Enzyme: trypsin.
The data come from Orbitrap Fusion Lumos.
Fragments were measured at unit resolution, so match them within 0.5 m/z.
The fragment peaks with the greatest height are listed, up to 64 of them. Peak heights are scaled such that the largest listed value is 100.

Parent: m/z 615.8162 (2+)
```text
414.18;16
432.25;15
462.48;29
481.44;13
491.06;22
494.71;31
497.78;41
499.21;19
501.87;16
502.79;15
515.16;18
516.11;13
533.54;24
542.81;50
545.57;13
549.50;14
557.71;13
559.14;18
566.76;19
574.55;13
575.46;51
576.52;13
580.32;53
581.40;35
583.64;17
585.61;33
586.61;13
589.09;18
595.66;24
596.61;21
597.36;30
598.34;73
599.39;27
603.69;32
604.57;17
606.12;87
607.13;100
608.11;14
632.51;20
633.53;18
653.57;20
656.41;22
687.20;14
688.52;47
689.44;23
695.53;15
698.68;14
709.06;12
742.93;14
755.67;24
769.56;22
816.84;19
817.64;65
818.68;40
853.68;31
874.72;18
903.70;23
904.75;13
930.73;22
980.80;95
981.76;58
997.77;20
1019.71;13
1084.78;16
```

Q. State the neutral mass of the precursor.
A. 1229.618 Da, calculated as (m/z − 1.00728) × 2.

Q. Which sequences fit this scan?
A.
  SYYEILEVSK (almost certain)

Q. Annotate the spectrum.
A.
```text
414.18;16 b3
432.25;15 ?
462.48;29 y4
481.44;13 ?
491.06;22 y8 2+
494.71;31 ?
497.78;41 ?
499.21;19 ?
501.87;16 ?
502.79;15 ?
515.16;18 ?
516.11;13 ?
533.54;24 ?
542.81;50 ?
545.57;13 ?
549.50;14 ?
557.71;13 ?
559.14;18 ?
566.76;19 ?
574.55;13 ?
575.46;51 y5
576.52;13 y5 13C
580.32;53 ?
581.40;35 ?
583.64;17 ?
585.61;33 ?
586.61;13 ?
589.09;18 ?
595.66;24 ?
596.61;21 ?
597.36;30 ?
598.34;73 ?
599.39;27 ?
603.69;32 ?
604.57;17 ?
606.12;87 ?
607.13;100 p-H2O 2+
608.11;14 ?
632.51;20 ?
633.53;18 ?
653.57;20 ?
656.41;22 b5
687.20;14 ?
688.52;47 y6
689.44;23 y6 13C
695.53;15 ?
698.68;14 ?
709.06;12 ?
742.93;14 ?
755.67;24 ?
769.56;22 b6
816.84;19 ?
817.64;65 y7
818.68;40 y7 13C
853.68;31 ?
874.72;18 ?
903.70;23 ?
904.75;13 ?
930.73;22 ?
980.80;95 y8
981.76;58 y8 13C
997.77;20 b8
1019.71;13 ?
1084.78;16 b9
```

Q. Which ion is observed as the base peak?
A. m/z 607.13 is labelled p-H2O 2+, which refers to the whole peptide after loss of water.

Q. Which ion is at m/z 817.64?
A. What appears at m/z 817.64 is y7, namely the last 7 residues (EILEVSK), charge 1+.